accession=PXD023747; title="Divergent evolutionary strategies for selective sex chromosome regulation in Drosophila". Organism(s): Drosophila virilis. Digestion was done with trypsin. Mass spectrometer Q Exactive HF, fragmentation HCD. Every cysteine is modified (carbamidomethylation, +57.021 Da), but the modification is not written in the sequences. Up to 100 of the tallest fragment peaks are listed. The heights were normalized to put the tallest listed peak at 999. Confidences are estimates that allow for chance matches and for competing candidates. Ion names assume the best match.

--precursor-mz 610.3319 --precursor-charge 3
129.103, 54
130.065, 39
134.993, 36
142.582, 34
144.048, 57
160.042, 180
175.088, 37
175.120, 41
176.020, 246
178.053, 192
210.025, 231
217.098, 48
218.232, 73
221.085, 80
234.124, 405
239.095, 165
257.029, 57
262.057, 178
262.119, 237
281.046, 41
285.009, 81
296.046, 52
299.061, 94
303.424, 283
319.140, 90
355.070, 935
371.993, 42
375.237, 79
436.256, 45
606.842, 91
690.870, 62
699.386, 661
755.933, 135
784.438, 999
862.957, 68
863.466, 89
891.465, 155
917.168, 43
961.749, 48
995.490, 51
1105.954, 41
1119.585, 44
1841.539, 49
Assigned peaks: 175.120: y1 +R | 375.237: y3 +LS | 436.256: y7++ | 606.842: y10++ +NVQ | 699.386: y12++ +GQ | 755.933: y13++ +I | 784.438: y14++ +G | 262.119: b2 +NF | 319.140: b3 +G | 690.870: y12-NH3++ | 234.124: a2
Assignment: NFGIGQNVQPKRDLSR, fairly high, 90%
Modified residues: none
Elemental formula: C78H129N27O24
Monoisotopic mass: 1827.9704 Da
Intensity explained: 43%
Protein match: 60S ribosomal protein L7a (Dvir\GJ16679, B4M825)
Species: Drosophila virilis
Neutral mass: 1827.974 Da